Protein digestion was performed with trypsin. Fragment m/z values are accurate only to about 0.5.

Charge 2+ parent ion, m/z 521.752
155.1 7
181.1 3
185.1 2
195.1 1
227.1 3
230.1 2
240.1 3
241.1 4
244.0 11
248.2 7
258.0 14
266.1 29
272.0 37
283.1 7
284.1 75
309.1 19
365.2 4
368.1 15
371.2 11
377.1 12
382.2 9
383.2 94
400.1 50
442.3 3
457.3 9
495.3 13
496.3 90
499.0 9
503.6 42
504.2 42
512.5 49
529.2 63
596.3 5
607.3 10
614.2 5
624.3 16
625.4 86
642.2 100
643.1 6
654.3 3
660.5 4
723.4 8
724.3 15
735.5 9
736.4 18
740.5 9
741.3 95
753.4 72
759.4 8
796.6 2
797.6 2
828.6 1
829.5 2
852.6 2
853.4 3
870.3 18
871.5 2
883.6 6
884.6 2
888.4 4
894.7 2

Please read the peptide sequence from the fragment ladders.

For precursor m/z 521.752 and charge 2+: neutral mass 1041.489 Da.

Here is the y series, read from the C-terminus and starting from water plus a proton (19.018):
y ion 155.1: +136.1 = a gap that this step does not resolve
y ion 284.1: +129.0 = E
y ion 383.2: +99.1 = V
y ion 496.3: +113.1 = L/I
y ion 625.4: +129.1 = E
y ion 753.4: +128.0 = K/Q
Between the last y ion and the whole peptide (MH+): 289.1 = a gap that may be C(+57.02) + E (this step gives no order)

b ladder (N-terminus first), start = proton (1.007):
b ion 759.4: +758.4 = a gap that this step does not resolve
b ion 888.4: +129.0 = E
Gap from the last b ion to MH+ - H2O: 136.1 = a gap that this step does not resolve

These steps get as far as [289.1](K/Q)ELVE[136.1], leaving the gaps open. Read L as L or I.

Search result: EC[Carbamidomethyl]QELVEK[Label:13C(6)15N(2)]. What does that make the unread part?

- EC[Carbamidomethyl]: calculated 289.073, observed 289.1
- K[Label:13C(6)15N(2)]: calculated 136.109, observed 136.1
Peptide mass: 1041.489 Da (calculated).

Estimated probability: 99%
Interpreted peaks:
| m/z | ion |
|---|---|
| 155.1 | y1 |
| 284.1 | y2 |
| 383.2 | y3 |
| 496.3 | y4 |
| 625.4 | y5 |
| 753.4 | y6 |
| 457.3 | y7(2+) |
| 759.4 | b6 |
| 888.4 | b7 |
| 266.1 | y2-18 |
| 365.2 | y3-18 |
| 607.3 | y5-18 |
| 736.4 | y6-17 |
| 272.0 | b2-18 |
| 400.1 | b3-18 |
| 529.2 | b4-18 |
| 642.2 | b5-18 |
| 741.3 | b6-18 |
| 870.3 | b7-18 |
| 512.5 | prec-18(2+) |
| 643.1 | b5-18 M+1 |